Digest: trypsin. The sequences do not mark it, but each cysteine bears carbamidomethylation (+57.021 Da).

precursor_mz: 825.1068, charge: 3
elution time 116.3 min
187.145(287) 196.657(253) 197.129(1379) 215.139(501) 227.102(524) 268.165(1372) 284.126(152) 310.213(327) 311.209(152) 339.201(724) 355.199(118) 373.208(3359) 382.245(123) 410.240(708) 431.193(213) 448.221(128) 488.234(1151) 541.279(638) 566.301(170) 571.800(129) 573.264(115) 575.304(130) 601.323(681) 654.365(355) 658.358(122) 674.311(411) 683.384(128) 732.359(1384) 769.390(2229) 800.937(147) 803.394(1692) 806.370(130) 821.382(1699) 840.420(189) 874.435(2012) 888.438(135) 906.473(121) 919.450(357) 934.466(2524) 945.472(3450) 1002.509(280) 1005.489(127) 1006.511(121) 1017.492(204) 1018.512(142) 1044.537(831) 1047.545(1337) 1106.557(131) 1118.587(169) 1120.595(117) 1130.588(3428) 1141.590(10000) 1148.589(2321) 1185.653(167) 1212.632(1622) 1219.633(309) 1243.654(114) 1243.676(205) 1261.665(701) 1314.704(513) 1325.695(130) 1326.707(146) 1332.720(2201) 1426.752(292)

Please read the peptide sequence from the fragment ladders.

The neutral mass is 2472.299 Da for the 3+ precursor at m/z 825.1068.

The y series goes from the C-terminus, and its starting value is water plus a proton (19.018):
y(n) 373.208: +354.190 = a gap of unknown composition
y(n) 488.234: +115.026 = D
y(n) 601.323: +113.089 = L/I
y(n) 732.359: +131.036 = M
y(n) 803.394: +71.035 = A
y(n) 874.435: +71.041 = A
y(n) 945.472: +71.037 = A
y(n) 1044.537: +99.065 = V
y(n) 1141.590: +97.053 = P
y(n) 1212.632: +71.042 = A
y(n) 1426.752: +214.120 = possibly L/I + T
What is left from the last y ion to MH+: 1046.55 = a gap of unknown composition

Beginning at a proton (1.007), read the b ions from the N-terminus:
b(n) 448.221: +447.214 = a gap of unknown composition
b(n) 674.311: +226.090 = possibly E + P
b(n) 821.382: +147.071 = F
b(n) 934.466: +113.084 = L/I
b(n) 1047.545: +113.079 = L/I
b(n) 1148.589: +101.044 = T
b(n) 1261.665: +113.076 = L/I
b(n) 1332.720: +71.055 = A

From these steps alone: (447.214 Da)(226.090 Da)FLLTLAPVAAAMLD(354.190 Da). Read L as L or I.

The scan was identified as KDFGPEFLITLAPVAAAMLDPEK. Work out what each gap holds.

447.214 = KDFG (calculated 447.212)
226.090 = PE (calculated 226.095)
354.190 = PEK (calculated 354.190)
Peptide mass: 2472.297 Da (calculated).

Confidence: firm, 99%
Peak labels: 373.208 y3+, 488.234 y4+, 601.323 y5+, 732.359 y6+, 803.394 y7+, 874.435 y8+, 945.472 y9+, 1044.537 y10+, 1141.590 y11+, 1212.632 y12+, 1325.695 y13+, 1426.752 y14+, 448.221 b4+, 674.311 b6+, 821.382 b7+, 934.466 b8+, 1047.545 b9+, 1148.589 b10+, 1261.665 b11+, 1332.720 b12+, 355.199 y3-H2O+, 654.365 y13-H2O++, 227.102 b2-NH3+, 431.193 b4-NH3+, 1130.588 b10-H2O+, 1243.676 b11-H2O+, 1314.704 b12-H2O+, 658.358 b12-NH3++, 906.473 a8+, 1120.595 a10+, 187.145 internal IT-CO, 197.129 internal PV, 215.139 internal IT, 268.165 internal APV, 284.126 internal GPE, 339.201 internal APVA, 410.240 internal PVAAA, 541.279 internal PVAAAM, 1326.707 y13+ M+1